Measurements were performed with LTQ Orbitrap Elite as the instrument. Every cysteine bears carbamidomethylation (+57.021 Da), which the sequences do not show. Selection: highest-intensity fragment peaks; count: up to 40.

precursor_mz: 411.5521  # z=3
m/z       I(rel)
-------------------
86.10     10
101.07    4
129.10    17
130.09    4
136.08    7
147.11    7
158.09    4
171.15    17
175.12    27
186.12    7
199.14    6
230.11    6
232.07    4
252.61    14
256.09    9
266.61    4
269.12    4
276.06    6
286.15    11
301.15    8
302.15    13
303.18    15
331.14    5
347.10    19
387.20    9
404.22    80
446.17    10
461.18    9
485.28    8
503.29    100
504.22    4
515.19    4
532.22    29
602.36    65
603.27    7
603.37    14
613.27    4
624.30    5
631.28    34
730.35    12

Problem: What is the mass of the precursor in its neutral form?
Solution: In daltons, 1231.634, from (m/z − 1.00728) × 3.

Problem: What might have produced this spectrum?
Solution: {"GKDCAVVVTQR": "99%"}

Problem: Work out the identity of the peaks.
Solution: 101.07 is imm(Q), 158.09 is y_1-17, 171.15 is VV-28 internal, 175.12 is y_1, 186.12 is b_2, 199.14 is VV internal, 230.11 is TQ internal, 232.07 is CA internal, 266.61 is b_5^2+, 276.06 is DC internal, 286.15 is y_2-17, 301.15 is b_3, 303.18 is y_2, 331.14 is CAV internal, 347.10 is DCA internal, 387.20 is y_3-17, 404.22 is y_3, 446.17 is DCAV internal, 461.18 is b_4, 485.28 is y_4-18, 503.29 is y_4, 504.22 is a_5, 515.19 is b_5-17, 532.22 is b_5, 602.36 is y_5, 603.37 is y_5 M+1, 613.27 is b_6-18, 631.28 is b_6, 730.35 is b_7

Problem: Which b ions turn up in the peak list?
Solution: b2, b3, b4, b5, b6 and b7.